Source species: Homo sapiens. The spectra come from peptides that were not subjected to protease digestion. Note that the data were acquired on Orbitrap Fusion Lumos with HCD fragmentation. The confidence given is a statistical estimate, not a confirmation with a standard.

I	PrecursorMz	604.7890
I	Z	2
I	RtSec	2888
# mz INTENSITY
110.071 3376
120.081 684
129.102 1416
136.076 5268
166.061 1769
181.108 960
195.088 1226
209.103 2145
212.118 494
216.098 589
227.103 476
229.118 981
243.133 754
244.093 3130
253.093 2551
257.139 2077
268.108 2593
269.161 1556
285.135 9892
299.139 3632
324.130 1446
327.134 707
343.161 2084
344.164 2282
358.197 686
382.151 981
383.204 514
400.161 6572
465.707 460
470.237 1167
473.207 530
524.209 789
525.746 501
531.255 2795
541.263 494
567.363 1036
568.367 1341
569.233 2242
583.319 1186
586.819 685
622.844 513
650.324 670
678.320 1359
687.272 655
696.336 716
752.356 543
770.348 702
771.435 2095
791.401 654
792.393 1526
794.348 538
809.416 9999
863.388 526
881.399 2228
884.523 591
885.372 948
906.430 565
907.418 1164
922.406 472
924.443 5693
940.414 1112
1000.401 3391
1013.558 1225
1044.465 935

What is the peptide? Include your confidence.
#1 FHDPELSNHL: very strong, 99%

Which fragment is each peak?
* 269.161 = y(2)
* 383.204 = y(3)
* 470.237 = y(4)
* 583.319 = y(5)
* 809.416 = y(7)
* 924.443 = y(8)
* 531.255 = y(9)^2
* 285.135 = b(2)
* 400.161 = b(3)
* 940.414 = b(8)
* 791.401 = y(7)-18
* 792.393 = y(7)-17
* 906.430 = y(8)-18
* 907.418 = y(8)-17
* 1044.465 = y(9)-17
* 382.151 = b(3)-18
* 922.406 = b(8)-18
* 257.139 = a(2)
* 227.103 = internal PE
* 243.133 = internal EL
* 253.093 = internal HD
* 541.263 = internal PELSN
* 678.320 = internal PELSNH
* 110.071 = immonium H
* 120.081 = immonium F

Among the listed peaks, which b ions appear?
b2, b3 and b8.

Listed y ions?
y2, y3, y4, y5, y7, y8 and y9.

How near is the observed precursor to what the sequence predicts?
The error is +1.0 ppm relative to the theoretical m/z of 604.7884.